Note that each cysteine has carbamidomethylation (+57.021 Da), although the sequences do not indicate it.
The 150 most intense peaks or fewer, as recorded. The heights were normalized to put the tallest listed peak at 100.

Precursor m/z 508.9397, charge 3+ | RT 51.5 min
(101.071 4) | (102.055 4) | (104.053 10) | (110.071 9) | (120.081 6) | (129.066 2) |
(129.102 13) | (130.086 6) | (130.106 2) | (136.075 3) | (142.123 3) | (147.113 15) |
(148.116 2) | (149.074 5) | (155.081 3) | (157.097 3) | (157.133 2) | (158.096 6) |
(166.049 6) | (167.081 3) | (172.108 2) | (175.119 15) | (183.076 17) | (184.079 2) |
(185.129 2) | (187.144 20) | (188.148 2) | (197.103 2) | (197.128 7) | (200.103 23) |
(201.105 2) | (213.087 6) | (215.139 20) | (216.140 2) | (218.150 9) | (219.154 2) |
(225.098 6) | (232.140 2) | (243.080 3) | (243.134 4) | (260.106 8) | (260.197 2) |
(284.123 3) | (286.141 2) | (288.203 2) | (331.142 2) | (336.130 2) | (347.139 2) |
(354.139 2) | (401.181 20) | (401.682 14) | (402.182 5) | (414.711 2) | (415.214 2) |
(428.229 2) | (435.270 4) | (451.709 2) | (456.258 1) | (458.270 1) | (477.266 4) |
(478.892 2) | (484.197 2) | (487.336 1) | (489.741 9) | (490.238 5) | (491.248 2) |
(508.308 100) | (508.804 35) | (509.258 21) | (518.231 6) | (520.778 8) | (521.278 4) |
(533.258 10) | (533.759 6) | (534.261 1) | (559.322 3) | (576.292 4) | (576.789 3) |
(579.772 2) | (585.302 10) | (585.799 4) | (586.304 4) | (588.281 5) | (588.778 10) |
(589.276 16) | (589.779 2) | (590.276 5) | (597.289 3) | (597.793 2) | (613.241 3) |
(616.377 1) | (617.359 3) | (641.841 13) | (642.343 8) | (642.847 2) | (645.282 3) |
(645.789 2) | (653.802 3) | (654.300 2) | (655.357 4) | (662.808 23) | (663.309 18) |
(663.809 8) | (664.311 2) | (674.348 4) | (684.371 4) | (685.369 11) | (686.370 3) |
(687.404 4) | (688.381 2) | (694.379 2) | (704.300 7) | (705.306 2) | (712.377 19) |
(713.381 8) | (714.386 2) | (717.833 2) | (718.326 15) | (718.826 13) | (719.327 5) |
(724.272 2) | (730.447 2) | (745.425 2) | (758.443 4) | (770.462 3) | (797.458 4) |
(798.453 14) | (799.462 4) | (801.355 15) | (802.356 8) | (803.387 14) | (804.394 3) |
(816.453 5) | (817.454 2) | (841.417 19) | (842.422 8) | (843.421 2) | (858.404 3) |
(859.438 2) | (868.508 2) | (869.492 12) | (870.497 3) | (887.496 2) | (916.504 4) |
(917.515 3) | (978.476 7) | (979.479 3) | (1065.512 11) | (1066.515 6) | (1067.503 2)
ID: EILESHAEEALKR (firm)
Theoretical neutral mass: 1523.7944 Da; Precursor error: +1.9 ppm; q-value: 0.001; Neutral mass: 1523.797 Da
Fragment annotation: a1 (102.055), imm. H (110.071), y1 (175.119), a2 (215.139), a2 isotope (216.140), b2 (243.134), y11^3 (428.229), y8^2 (477.266), y4 (487.336), y9^2 (520.778), y9^2 isotope (521.278), y10-H2O^2 (576.292), y10-H2O^2 isotope (576.789), y10^2 (585.302), y10^2 isotope (585.799), y10^2 2nd isotope (586.304), y5 (616.377), y11^2 (641.841), y11^2 isotope (642.343), y11^2 2nd isotope (642.847), y6 (745.425), y7-H2O (798.453), y7-H2O isotope (799.462), y7 (816.453), y7 isotope (817.454)
Likely co-fragmented peptide: AQMQSHEGGYFIR [z=3] - b2 (200.103), y2 (288.203), b3 (331.142), y3 (435.270), y5 (655.357), y6 (712.377), y7 (841.417), y8 (978.476), y9 (1065.512)

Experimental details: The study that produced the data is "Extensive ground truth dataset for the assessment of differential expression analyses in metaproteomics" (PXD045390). The digest was prepared with trypsin. Peptides were fragmented with HCD and the spectra were recorded on Orbitrap Exploris 480.